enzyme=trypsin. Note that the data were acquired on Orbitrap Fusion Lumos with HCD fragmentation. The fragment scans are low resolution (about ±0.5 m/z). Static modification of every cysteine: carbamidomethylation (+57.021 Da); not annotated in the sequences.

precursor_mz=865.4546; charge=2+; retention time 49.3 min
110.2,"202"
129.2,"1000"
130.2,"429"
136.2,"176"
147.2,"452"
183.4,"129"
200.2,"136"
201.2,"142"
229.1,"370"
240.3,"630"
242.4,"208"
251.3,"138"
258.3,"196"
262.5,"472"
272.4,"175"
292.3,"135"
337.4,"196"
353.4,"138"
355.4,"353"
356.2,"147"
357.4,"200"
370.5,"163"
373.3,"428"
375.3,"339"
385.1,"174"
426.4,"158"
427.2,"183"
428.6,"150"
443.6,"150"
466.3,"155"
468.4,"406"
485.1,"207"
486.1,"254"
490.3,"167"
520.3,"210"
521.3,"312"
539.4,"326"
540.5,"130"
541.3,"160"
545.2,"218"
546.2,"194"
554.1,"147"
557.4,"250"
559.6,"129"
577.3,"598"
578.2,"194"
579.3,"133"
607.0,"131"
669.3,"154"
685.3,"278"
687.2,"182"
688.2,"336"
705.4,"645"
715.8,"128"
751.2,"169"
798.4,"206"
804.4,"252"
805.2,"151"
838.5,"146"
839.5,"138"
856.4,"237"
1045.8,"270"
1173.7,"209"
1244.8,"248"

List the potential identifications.
EKDLAQLQVQSDLDK, almost certain

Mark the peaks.
y1-H2O = 129.2 | y1 = 147.2 | b2-H2O = 240.3 | b2 = 258.3 | y2 = 262.5 | b3-H2O = 355.4 | y3-H2O = 357.4 | b3 = 373.3 | y3 = 375.3 | b4-H2O = 468.4 | b4 = 486.1 | y4 = 490.3 | b5-H2O = 539.4 | b5 = 557.4 | y5 = 577.3 | y5 iso1 = 578.2 | b6 = 685.3 | y6 = 705.4 | b7 = 798.4 | y7 = 804.4 | p-H2O^2 = 856.4 | y9 = 1045.8 | y10 = 1173.7 | y11 = 1244.8

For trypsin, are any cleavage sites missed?
The number of missed sites is 1: after K2.